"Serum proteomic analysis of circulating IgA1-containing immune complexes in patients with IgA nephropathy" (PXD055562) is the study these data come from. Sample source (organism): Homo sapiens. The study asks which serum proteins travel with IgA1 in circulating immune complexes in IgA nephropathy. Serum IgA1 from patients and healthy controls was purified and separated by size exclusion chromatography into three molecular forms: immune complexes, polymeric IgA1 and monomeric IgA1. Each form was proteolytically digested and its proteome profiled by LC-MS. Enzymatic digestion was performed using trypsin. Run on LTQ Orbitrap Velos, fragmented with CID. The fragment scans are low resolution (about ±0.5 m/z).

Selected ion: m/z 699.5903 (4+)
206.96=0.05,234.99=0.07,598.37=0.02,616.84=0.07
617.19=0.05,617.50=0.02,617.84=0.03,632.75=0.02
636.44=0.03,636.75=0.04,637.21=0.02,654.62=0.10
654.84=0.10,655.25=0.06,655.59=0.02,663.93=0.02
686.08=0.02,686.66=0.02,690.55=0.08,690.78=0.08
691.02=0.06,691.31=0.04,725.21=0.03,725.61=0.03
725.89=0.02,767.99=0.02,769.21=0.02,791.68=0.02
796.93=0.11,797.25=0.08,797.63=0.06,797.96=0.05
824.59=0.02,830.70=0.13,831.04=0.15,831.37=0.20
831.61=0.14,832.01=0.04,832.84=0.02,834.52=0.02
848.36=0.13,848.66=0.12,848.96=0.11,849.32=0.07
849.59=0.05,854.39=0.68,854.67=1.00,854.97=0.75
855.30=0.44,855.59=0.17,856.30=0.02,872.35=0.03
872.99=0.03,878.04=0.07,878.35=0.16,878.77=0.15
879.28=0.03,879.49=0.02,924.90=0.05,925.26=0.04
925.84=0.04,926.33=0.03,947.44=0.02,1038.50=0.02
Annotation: no ion series assigned
Rank 1: unidentified
Measured neutral mass: 2794.332 Da